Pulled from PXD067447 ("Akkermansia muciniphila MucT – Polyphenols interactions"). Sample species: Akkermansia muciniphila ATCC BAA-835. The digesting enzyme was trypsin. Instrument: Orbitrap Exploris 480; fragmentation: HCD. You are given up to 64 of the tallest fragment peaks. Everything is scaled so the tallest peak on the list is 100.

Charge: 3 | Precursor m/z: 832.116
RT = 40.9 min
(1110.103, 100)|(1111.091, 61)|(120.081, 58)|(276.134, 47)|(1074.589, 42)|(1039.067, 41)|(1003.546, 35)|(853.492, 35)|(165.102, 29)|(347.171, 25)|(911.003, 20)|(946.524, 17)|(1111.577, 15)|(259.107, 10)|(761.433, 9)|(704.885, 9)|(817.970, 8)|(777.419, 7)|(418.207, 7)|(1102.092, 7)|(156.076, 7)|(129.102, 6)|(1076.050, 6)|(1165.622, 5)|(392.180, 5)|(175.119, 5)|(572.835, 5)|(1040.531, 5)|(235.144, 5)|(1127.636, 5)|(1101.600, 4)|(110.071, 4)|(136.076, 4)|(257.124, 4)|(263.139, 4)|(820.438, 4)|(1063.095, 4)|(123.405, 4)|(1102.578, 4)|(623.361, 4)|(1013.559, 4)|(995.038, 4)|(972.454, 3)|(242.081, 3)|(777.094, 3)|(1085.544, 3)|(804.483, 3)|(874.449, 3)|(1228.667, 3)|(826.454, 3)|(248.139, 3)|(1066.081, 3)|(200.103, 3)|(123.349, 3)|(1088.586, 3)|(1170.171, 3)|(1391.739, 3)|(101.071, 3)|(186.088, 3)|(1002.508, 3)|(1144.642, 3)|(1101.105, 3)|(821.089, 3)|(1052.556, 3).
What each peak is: Q immonium = 101.071; F immonium = 120.081; Y immonium = 136.076; y1 = 175.119; int AN = 186.088; int QA = 200.103; a2 = 248.139; int AAN = 257.124; b2-NH3 = 259.107; b2 = 276.134; b3 = 347.171; b4 = 418.207; y10^2 = 572.835; y11^2 = 623.361; y12^2 = 704.885; y13^2 = 761.433; y14^2 = 817.970; y15^2 = 853.492; y16^2 = 911.003; y17^2 = 946.524; y18-NH3^2 = 995.038; y18^2 = 1003.546; y19^2 = 1039.067; y20-NH3^2 = 1066.081; y20^2 = 1074.589; y21-H2O^2 = 1101.105; y21-NH3^2 = 1101.600; y21-NH3^2 M+1 = 1102.092; y21^2 = 1110.103; y10-NH3 = 1127.636; y10 = 1144.642; y22-NH3^2 = 1165.622; y11-NH3 = 1228.667; y12-NH3 = 1391.739
Ranking:
- FQAAANADALLYTPLNAGLTFRR: high
Modifications: none
Calculated mass: 2493.3128 Da
Share of listed intensity explained: 71%
Cleavages seen: 13 of 22
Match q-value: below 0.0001
Source protein: Uncharacterized protein (Amuc_0533, B2UP01)
Order not shown by the fragments: F1-Q2, P14-R22